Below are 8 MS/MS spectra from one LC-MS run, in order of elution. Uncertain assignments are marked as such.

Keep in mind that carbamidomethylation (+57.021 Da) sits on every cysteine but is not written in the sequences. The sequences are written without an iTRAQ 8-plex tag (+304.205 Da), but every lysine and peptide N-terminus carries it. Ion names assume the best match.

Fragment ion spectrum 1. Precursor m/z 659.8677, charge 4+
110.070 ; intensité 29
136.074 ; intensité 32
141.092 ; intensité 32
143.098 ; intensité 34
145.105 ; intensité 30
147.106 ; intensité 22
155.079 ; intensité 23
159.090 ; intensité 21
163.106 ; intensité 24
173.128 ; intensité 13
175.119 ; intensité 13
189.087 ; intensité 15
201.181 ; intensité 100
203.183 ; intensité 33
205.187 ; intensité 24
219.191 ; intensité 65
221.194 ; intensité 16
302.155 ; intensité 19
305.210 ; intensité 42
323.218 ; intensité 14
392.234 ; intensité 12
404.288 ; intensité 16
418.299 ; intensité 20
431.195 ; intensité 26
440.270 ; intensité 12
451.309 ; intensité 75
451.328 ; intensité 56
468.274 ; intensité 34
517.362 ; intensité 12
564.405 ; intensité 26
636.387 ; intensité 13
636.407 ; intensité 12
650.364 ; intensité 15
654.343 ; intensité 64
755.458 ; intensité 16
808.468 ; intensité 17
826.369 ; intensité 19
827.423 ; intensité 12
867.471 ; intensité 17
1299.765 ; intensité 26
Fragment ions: 451.309 y1 | 654.343 b3 | 564.405 y2 | 1299.765 b6 | 808.468 y4
Putative peptide: SFDVNKPGFEVDEIK
Conf.: good, 90%
Theoretical neutral mass: 2635.4625 Da
Precursor error: -7.9 ppm
Protein match: protein-synthesizing GTPase (Ahy_A05g025646, A0A445D960)

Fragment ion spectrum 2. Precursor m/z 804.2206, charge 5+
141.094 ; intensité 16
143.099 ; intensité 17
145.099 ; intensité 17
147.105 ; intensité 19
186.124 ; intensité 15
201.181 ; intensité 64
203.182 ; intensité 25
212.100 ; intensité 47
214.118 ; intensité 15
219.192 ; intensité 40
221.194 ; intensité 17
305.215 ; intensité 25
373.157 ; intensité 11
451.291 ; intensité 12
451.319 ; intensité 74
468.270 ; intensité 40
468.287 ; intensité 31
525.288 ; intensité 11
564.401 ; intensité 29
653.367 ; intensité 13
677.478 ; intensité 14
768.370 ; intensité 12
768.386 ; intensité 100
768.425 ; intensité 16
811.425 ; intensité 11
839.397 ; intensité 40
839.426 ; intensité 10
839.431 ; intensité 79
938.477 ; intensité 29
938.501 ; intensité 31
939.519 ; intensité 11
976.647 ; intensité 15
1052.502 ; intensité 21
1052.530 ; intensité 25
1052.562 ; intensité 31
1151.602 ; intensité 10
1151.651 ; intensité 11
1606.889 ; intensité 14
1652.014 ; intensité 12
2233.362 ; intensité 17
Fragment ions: 768.386 b4 | 451.319 y1 | 468.270 b1 | 938.477 b6 | 564.401 y2 | 305.215 tag ion | 1052.530 b7 | 976.647 y6 | 677.478 y3 | 653.367 b3 | 1652.014 y9 | 525.288 b2 | 811.425 a5 | 1151.602 b8 | 839.426 b5
Putative peptide: YGQDAVNVGDEGGFAPNIQENKEGLELLK
Conf.: good, 90%
Theoretical neutral mass: 4016.1259 Da
Precursor error: -14.7 ppm

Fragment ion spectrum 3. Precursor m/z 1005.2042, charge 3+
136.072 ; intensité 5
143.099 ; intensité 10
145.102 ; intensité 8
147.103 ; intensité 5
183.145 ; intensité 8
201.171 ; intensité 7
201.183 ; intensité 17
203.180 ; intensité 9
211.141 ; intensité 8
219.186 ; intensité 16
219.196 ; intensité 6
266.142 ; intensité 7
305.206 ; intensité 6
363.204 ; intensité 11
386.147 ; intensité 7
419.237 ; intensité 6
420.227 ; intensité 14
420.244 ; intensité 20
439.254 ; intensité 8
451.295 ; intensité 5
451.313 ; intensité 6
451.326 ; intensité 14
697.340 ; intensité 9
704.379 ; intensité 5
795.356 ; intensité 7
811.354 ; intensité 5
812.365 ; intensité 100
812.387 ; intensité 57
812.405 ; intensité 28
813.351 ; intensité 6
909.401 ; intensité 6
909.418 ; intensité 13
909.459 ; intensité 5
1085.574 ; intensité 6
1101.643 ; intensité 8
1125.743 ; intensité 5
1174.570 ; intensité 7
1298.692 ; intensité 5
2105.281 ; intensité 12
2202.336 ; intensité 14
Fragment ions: 812.365 b4 | 420.244 b1 | 2202.336 y14 | 909.418 b5 | 2105.281 y13 | 363.204 internal PPPA | 697.340 b3 | 439.254 internal PLID | 1101.643 y14^2 | 1174.570 b8 | 795.356 b4-17 | 451.313 y1 | 1125.743 y4
Putative peptide: DYNDPPPAPLIDFEELKK
Conf.: good, 90%
Theoretical neutral mass: 3012.6576 Da
Precursor error: -22.2 ppm

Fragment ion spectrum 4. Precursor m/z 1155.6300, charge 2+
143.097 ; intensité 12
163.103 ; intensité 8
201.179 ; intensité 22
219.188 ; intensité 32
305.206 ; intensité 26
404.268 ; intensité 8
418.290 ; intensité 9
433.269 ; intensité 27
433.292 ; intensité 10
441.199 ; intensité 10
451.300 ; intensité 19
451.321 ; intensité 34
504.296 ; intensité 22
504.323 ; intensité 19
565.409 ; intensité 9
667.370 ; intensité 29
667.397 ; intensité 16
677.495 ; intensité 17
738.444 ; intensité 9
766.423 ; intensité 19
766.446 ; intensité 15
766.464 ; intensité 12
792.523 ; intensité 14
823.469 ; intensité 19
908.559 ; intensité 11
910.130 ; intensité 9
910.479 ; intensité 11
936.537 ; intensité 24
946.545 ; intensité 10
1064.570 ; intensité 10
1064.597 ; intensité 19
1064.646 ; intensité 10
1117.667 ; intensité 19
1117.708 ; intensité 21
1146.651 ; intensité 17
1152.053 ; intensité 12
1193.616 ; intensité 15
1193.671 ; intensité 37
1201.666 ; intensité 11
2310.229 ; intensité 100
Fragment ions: 451.321 y1 | 667.370 b3 | 433.269 b1 | 936.537 b6 | 823.469 b5 | 1117.667 y7 | 1064.597 b7 | 677.495 y3 | 1146.651 parent-18^2 | 766.446 b4 | 792.523 y4 | 441.199 internal PVED | 738.444 a4
Putative peptide: QAYVGLQEPVEDLLK
Conf.: firm, 99%
Theoretical neutral mass: 2309.3092 Da
Precursor error: -27.6 ppm
Protein match: Glycosyltransferase (Ahy_B10g101298, A0A444WZ78)

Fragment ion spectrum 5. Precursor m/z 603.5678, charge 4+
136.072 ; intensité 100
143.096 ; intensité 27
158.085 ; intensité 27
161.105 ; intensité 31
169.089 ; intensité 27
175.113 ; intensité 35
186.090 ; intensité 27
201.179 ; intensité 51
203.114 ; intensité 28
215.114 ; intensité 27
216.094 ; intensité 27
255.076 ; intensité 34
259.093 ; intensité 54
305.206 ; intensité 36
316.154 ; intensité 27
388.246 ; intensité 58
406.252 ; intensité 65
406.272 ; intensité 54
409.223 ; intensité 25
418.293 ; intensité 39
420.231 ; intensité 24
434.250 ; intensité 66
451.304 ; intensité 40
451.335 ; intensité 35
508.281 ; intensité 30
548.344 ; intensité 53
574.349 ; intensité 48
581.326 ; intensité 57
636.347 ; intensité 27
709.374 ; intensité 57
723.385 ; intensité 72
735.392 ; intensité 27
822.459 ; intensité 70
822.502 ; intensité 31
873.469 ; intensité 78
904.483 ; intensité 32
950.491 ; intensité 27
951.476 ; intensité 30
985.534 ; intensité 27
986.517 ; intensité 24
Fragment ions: 873.469 b6 | 406.252 b1 | 574.349 b3 | 735.392 y6
Putative peptide: TPANQGIFSIQSQVENAFR
Conf.: tentative, 60%

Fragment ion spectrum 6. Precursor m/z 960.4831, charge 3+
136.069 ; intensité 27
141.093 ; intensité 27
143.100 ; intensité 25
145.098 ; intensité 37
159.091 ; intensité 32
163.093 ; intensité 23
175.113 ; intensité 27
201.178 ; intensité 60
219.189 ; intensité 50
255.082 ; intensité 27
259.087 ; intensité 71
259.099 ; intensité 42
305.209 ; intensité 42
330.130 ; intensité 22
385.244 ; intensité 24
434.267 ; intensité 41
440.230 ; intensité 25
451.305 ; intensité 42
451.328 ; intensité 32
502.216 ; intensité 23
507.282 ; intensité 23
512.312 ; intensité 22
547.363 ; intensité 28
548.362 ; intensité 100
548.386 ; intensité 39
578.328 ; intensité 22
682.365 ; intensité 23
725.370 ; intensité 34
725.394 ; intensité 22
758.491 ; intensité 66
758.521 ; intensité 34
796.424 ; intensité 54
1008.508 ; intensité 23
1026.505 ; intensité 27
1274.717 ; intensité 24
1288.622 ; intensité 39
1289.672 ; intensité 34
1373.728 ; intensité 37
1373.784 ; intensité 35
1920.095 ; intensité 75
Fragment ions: 548.362 y2 | 796.424 b5 | 1288.622 b9 | 725.370 b4 | 758.521 y4 | 451.328 y1 | 1026.505 b7 | 1008.508 b7-18 | 507.282 b2
Putative peptide: SDAFATEFDLEAEEYVPLPK
Conf.: good, 90%
Theoretical neutral mass: 2878.4738 Da
Precursor error: -16.1 ppm

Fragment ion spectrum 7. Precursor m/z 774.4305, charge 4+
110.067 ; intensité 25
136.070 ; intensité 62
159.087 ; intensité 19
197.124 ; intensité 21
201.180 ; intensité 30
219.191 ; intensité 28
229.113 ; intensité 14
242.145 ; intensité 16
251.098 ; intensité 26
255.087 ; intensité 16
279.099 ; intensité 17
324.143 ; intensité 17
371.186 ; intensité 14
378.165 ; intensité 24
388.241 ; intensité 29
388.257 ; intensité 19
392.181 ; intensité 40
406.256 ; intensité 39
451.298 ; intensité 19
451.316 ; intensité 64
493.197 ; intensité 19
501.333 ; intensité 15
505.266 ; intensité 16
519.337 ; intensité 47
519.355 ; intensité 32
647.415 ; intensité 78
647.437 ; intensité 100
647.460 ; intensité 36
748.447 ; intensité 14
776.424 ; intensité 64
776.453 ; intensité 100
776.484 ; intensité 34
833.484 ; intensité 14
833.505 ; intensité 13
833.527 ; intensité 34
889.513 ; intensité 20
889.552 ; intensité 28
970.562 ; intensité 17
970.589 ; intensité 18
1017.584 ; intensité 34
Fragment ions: 647.437 y3 | 776.453 b4 | 647.415 b3 | 451.316 y1 | 519.337 b2 | 392.181 internal LDY | 406.256 b1 | 1017.584 b6 | 833.527 y4 | 378.165 internal DYV | 889.513 b5 | 970.589 y5 | 279.099 internal DY | 324.143 internal HW | 505.266 internal DLYL | 501.333 b2-18 | 748.447 a4
Putative peptide: TLQELQLDYVDLYLIHWPVK
Conf.: firm, 99%
Theoretical neutral mass: 3093.7364 Da
Precursor error: -14.1 ppm
Protein match: NADP-dependent oxidoreductase domain-containing protein (Ahy_B02g060791, A0A445AJC3)

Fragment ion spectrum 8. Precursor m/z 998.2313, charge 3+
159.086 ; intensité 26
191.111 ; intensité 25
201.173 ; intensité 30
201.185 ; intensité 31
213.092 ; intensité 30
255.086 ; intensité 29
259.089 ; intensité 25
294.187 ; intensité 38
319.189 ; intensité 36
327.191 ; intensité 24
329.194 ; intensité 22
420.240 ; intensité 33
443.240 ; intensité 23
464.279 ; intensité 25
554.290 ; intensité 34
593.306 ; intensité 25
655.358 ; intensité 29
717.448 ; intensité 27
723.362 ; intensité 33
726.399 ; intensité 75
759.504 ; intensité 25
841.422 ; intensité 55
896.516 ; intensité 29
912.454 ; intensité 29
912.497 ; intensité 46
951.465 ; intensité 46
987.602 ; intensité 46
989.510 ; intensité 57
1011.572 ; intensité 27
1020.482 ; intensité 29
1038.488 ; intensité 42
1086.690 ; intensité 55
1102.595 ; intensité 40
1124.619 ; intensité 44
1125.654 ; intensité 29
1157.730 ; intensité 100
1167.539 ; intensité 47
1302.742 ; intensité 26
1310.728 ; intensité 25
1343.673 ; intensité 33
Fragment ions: 1157.730 b8 | 1086.690 b7 | 912.497 y6 | 987.602 b6 | 420.240 b1 | 1011.572 y7 | 759.504 b4
Putative peptide: DILLLDVAPLTLGIETVGGVM[+15.9949]TK
Conf.: good, 90%
Theoretical neutral mass: 2991.7391 Da
Precursor error: -22.4 ppm

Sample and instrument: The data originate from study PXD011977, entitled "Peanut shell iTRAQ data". Species: Arachis hypogaea. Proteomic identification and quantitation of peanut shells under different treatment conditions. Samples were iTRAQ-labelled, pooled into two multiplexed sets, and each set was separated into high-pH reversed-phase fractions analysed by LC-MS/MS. iTRAQ-labelled peptides pooled, fractionated by high-pH (pH 9.8) reversed-phase HPLC on a Prominence system, fractions analysed on a TripleTOF 5600. Sample details: run type: fraction series; material: shell; extract: high-pH reversed-phase peptide fraction; itraq channels: mixed treatment conditions. Proteins were proteolysed with trypsin. Run on TripleTOF 5600.